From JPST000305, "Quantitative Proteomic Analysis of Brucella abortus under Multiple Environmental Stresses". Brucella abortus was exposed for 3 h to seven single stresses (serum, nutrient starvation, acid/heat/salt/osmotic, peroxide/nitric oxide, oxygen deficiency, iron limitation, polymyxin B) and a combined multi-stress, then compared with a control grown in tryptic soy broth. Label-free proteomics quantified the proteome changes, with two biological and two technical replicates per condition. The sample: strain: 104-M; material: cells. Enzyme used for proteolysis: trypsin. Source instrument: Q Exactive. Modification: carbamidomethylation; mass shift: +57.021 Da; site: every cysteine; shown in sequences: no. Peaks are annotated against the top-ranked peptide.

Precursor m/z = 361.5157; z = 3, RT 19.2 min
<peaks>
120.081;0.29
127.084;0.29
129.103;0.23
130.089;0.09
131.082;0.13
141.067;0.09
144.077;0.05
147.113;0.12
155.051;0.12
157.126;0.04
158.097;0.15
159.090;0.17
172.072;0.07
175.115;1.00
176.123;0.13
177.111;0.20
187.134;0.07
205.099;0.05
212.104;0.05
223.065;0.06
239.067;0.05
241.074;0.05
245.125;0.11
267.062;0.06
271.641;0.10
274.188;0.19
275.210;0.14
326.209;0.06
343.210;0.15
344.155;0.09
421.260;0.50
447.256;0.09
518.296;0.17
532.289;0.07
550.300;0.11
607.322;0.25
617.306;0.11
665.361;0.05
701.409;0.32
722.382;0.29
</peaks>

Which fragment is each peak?
y1	147.113
y2	275.210
y4	447.256
y5	518.296
y6	665.361
y7	722.382
y1-H2O	129.103
b2-H2O	141.067
b3-H2O	212.104
a2	131.082
F immonium	120.081

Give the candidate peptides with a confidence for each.
* GTAMGFAGDKK [almost certain]

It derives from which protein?
Cytochrome c, membrane-bound (BruAb1_0039, Q57FX5), residues 150 to 160.